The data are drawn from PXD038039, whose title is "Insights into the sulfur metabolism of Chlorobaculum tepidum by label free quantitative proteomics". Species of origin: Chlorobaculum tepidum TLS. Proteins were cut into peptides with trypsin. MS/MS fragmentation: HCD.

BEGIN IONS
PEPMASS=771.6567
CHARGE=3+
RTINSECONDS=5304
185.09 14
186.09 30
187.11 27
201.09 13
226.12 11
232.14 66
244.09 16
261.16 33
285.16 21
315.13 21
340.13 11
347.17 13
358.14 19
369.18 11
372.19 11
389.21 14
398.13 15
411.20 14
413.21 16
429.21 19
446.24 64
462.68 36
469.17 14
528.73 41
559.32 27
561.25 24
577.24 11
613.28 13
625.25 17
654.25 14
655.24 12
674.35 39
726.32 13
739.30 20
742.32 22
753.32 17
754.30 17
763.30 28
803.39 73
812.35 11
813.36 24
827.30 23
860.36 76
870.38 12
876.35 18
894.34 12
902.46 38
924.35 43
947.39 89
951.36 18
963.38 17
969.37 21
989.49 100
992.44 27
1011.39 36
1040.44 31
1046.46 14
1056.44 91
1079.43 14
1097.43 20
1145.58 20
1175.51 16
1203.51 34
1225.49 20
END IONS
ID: M[Oxidation]AVSHAEAGADFVSPSDM[Oxidation]MDGR
Reliability: weak, 50%
Alternative assignments: M[Oxidation]AVSHAEAGADFVSPSDMM[Oxidation]DGR [weak, 45%]
Positional isomers that this scan does not fully resolve.
From protein: Delta-aminolevulinic acid dehydratase (hemB, Q8KCJ0)
Protein's organism: Chlorobaculum tepidum
Marked peaks for the leading candidate:
232.14 → y2
244.09 → int. GAD
315.13 → int. AGAD
347.17 → y3
462.68 → y8²⁺
528.73 → b11²⁺
561.25 → y5-CH4SO
613.28 → b6
625.25 → y5
742.32 → b7
763.30 → y7-CH4SO
813.36 → b8
827.30 → y7
860.36 → y8-CH4SO
870.38 → b9
924.35 → y8
947.39 → y9-CH4SO
992.44 → b11-CH4SO
1011.39 → y9
1046.46 → y10-CH4SO
1056.44 → b11
1175.51 → a12
1203.51 → b12
Probable second peptide in the scan: AGYGSGM[Oxidation]GGGTGAGAGVSVEDIGQGGK/3 at m/z 771.69, with y3 261.16, y4 389.21, y5 446.24, y6 559.32, y7 674.35, y8 803.39, y9 902.46, b12 969.37, y10 989.49, b14 1097.43, y12 1145.58, b16 1225.49